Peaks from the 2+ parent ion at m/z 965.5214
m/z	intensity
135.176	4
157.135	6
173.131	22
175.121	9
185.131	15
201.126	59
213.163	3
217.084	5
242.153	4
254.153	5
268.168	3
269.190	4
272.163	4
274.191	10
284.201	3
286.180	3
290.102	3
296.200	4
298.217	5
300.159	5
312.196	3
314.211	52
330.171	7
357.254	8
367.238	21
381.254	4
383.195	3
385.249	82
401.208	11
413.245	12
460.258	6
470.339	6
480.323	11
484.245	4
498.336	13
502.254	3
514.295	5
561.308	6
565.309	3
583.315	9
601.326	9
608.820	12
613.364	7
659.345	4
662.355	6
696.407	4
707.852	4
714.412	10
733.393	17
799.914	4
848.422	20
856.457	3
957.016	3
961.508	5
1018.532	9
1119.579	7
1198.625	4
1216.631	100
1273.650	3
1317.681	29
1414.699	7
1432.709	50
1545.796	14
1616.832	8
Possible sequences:
- TVIAIDTPTGIDATTGEVR (prob. 99%)
Precursor mass error: +11.8 ppm; Intensity explained: 92%; Backbone bonds with an ion: 16 of 18; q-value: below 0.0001; Residues the ladder does not order: T1-V2, G16-E17
Matched peaks: 175.121 = y_1 +R, 274.191 = y_2 +V, 460.258 = y_4 +GE, 561.308 = y_5 +T, 662.355 = y_6 +T, 733.393 = y_7 +A, 848.422 = y_8 +D, 961.508 = y_9 +I, 1018.532 = y_10 +G, 1119.579 = y_11 +T, 1216.631 = y_12 +P, 608.820 = y_12²⁺, 1317.681 = y_13 +T, 659.345 = y_13²⁺, 1432.709 = y_14 +D, 1545.796 = y_15 +I, 1616.832 = y_16 +A, 201.126 = b_2 +TV, 314.211 = b_3 +I, 385.249 = b_4 +A, 498.336 = b_5 +I, 613.364 = b_6 +D, 714.412 = b_7 +T, 1198.625 = y_12-H2O, 1414.699 = y_14-H2O, 707.852 = y_14-H2O²⁺, 799.914 = y_16-H2O²⁺, 856.457 = y_17-H2O²⁺, 296.200 = b_3-H2O, 367.238 = b_4-H2O, 480.323 = b_5-H2O, 696.407 = b_7-H2O, 173.131 = a_2, 357.254 = a_4, 470.339 = a_5, 957.016 = p-NH3²⁺, 157.135 = int. IA-CO, 185.131 = int. IA, 213.163 = int. VI, 217.084 = int. DT, 254.153 = int. TGI-H2O, 272.163 = int. TGI, 284.201 = int. VIA, 298.217 = int. IAI, 300.159 = int. AID, 330.171 = int. IDT, 401.208 = int. AIDT, 413.245 = int. IAID, 484.245 = int. PTGID

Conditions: Sample details: material: bacterial cells; medium: meat simulation medium; time: exponential growth phase. Proteolysis was carried out with trypsin. MS/MS on Q Exactive HF-X, fragmentation by HCD.